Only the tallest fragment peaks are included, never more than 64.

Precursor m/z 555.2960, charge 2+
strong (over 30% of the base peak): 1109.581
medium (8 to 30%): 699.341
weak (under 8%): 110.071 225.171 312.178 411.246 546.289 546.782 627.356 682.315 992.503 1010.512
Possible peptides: {"RIGEQDHRV": "probable, 90%"}
PTMs: none
Monoisotopic mass: 1108.5738 Da
Precursor mass error: +3.3 ppm
Intensity explained: 92%
From protein: BCL2/adenovirus E1B 19 kDa protein-interacting protein 2 (BNIP2, Q12982)
Protein positions: 134-142
Observed mass: 1108.577 Da
Order not shown by the fragments: R1-D6, H7-R8
Peak assignments: {"110.07": "Imm-H", "411.25": "y_3", "546.29": "parent-H2O++", "546.78": "parent-NH3++", "682.32": "b_6-NH3", "699.34": "b_6", "992.50": "b_8", "1109.58": "parent"}

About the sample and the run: The sample was taken from Homo sapiens. Sample details: run type: fraction series; strain: SK-N-MC expressing HLA-A*02:01; material: cells; health: Ewing sarcoma; treatment: untreated; extract: HLA class I peptides (bb7.2 immunoprecipitation); fraction: 9. No protease digestion was performed before the peptides were measured. Spectra from Orbitrap Fusion.